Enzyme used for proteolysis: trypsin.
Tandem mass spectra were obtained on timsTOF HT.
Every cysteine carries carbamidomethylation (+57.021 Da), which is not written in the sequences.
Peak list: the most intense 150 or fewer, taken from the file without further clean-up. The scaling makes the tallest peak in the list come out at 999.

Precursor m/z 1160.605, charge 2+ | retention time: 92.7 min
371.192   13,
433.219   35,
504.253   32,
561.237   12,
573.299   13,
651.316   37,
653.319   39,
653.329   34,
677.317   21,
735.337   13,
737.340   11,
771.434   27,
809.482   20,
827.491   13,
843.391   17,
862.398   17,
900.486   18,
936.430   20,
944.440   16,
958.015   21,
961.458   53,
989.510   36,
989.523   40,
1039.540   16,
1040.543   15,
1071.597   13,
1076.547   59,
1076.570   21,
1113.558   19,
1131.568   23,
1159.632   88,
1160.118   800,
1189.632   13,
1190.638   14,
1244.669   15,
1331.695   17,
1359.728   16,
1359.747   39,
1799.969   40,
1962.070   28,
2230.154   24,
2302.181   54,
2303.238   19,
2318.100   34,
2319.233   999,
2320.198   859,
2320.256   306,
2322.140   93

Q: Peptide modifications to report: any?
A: No reportable modification.

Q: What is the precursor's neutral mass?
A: Multiplying (m/z − 1.00728) by 2 gives a neutral mass of 2319.195 Da.

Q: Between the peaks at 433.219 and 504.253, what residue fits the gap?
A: A residue mass of 71.037, that of alanine (A), matches the observed gap of 71.034.

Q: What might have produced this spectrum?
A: ELYDGVGQVGILSPAGLFAGNSR [very strong]

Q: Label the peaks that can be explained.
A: 433.219 (y4+); 504.253 (y5+); 651.316 (y6+); 989.510 (y10+); 1076.547 (y11+); 1189.632 (y12+); 1359.747 (y14+); 1799.969 (y19+); 900.486 (y19++); 958.015 (y20++); 1039.540 (y21++); 677.317 (b6+); 862.398 (b8+); 961.458 (b9+); 1131.568 (b11+); 1244.669 (b12+); 1331.695 (b13+); 944.440 (b9-NH3+); 1113.558 (b11-H2O+); 2320.198 (prec+); 1190.638 (y12+ isotope)

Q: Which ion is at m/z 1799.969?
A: What appears at m/z 1799.969 is y19+, namely the last 19 residues (GVGQVGILSPAGLFAGNSR), charge 1+.

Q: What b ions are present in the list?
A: b6, b8, b9, b11, b12 and b13.